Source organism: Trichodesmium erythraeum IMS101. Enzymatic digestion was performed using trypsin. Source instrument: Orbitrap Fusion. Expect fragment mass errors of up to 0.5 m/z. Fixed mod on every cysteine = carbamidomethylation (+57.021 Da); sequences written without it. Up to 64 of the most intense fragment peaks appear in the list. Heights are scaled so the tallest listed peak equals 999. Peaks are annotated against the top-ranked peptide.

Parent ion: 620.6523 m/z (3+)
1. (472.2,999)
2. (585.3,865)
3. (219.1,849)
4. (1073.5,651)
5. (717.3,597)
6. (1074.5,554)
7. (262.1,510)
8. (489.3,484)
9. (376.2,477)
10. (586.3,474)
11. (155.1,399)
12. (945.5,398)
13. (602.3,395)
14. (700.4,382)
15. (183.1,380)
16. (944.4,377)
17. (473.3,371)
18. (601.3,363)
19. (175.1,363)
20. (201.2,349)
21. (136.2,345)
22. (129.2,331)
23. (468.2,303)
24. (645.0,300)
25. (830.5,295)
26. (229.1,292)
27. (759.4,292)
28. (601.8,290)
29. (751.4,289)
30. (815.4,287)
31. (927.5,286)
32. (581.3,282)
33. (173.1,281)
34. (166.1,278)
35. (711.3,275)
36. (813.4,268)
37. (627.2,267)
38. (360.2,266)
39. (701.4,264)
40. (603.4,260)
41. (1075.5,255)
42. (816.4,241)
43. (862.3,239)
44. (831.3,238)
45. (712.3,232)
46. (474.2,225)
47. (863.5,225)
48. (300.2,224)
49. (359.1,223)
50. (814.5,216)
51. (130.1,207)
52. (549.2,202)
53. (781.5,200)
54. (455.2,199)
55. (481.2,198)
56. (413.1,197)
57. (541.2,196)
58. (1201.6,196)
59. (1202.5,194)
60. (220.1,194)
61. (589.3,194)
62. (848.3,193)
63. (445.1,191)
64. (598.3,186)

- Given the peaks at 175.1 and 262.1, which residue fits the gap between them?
  The difference is 87.0, which corresponds to serine (S), residue mass 87.0.

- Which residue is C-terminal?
  Arginine, symbol R.

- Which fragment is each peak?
  175.1 -> y1 | 262.1 -> y2 | 472.2 -> y4 | 585.3 -> y5 | 700.4 -> y6 | 815.4 -> y7 | 944.4 -> y8 | 1073.5 -> y9 | 1201.6 -> y10 | 601.3 -> y10(2+) | 751.4 -> y13(2+) | 360.2 -> b3 | 581.3 -> b10(2+) | 455.2 -> y4-NH3 | 927.5 -> y8-NH3 | 229.1 -> b2-H2O | 219.1 -> a2 | 759.4 -> a7 | 473.3 -> y4 13C | 1074.5 -> y9 13C

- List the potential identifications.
  M[Oxidation]VLDALKEEDDLPISR
Est. probability: 0.99
Other candidates: n/a